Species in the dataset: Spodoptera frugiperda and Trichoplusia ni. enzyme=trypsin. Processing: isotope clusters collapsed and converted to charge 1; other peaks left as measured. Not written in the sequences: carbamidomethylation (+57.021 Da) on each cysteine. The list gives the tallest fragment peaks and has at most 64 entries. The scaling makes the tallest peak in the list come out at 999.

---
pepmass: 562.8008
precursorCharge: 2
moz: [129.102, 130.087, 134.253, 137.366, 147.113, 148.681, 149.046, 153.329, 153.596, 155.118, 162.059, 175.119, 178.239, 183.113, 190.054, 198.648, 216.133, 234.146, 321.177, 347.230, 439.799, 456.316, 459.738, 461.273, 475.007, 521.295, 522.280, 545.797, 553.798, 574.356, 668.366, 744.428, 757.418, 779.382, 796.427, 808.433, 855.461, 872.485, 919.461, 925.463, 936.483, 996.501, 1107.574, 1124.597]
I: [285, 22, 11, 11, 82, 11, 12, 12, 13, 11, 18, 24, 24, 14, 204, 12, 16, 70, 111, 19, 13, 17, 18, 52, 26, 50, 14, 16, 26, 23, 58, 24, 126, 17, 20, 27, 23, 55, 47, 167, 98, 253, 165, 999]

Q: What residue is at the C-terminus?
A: The residue is lysine (K).

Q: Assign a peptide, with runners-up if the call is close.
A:
1) KAEQFSISSK: firm

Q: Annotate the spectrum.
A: 147.11 y1, 234.15 y2, 321.18 y3, 521.30 y5, 668.37 y6, 796.43 y7, 925.46 y8, 996.50 y9, 129.10 y1-H2O, 130.09 y1-NH3, 216.13 y2-H2O, 183.11 b2-NH3, 553.80 p-H2O++, 1124.60 p

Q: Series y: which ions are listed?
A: y1, y2, y3, y5, y6, y7, y8 and y9.

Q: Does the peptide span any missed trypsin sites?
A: Missed cleavages: 1; C-terminal to K1.

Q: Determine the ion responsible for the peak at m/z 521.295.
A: m/z 521.295 is identified as y5, representing the last 5 residues (SISSK), charge 1+.

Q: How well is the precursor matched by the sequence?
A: Taking 562.8009 as the calculated m/z, the error equals -0.3 ppm.